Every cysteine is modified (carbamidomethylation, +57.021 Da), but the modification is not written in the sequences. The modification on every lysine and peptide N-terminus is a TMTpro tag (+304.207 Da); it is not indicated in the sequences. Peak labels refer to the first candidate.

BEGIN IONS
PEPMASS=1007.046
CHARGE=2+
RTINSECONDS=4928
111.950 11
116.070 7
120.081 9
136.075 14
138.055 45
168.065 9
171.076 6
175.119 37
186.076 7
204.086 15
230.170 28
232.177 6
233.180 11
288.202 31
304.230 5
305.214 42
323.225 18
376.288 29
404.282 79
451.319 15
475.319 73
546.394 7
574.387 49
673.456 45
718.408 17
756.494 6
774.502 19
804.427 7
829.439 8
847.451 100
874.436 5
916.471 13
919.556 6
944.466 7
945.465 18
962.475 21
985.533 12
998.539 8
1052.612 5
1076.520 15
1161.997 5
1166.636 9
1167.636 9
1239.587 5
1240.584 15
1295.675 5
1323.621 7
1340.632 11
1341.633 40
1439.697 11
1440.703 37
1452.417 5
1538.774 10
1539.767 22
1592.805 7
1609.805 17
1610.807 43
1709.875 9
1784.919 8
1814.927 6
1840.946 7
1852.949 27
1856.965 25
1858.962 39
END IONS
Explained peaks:
- immonium Y, 136.075
- y1, 175.119
- y2, 288.202
- cleaved tag, 305.214
- a1, 376.288
- b1, 404.282
- b2, 475.319
- a3, 546.394
- b3, 574.387
- b4, 673.456
- y6, 718.408
- b5-H2O, 756.494
- b5, 774.502
- y7-H2O, 829.439
- y7, 847.451
- b6-H2O, 919.556
- y8-H2O, 944.466
- y8, 962.475
- precursor-NH3++, 998.539
- y9, 1076.520
- b8, 1166.636
- b8 13C, 1167.636
- y10, 1239.587
- b9, 1295.675
- y11, 1340.632
- y12, 1439.697
- y13, 1538.774
- y14, 1609.805
Candidate: VAVVTYNN(+0.98)EVTTEIR, 0.99
Monoisotopic mass: 2012.0751 Da
Backbone bonds with an ion: 11 of 14
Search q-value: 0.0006
Source protein: Collagen alpha-3(VI) chain (COL6A3, P12111)
Precursor neutral mass: 2012.077 Da
Order not shown by the fragments: V10-E13

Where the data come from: The sample was obtained from Homo sapiens. Proteolysis was carried out with trypsin. Instrument = Orbitrap Exploris 480; fragmentation = HCD.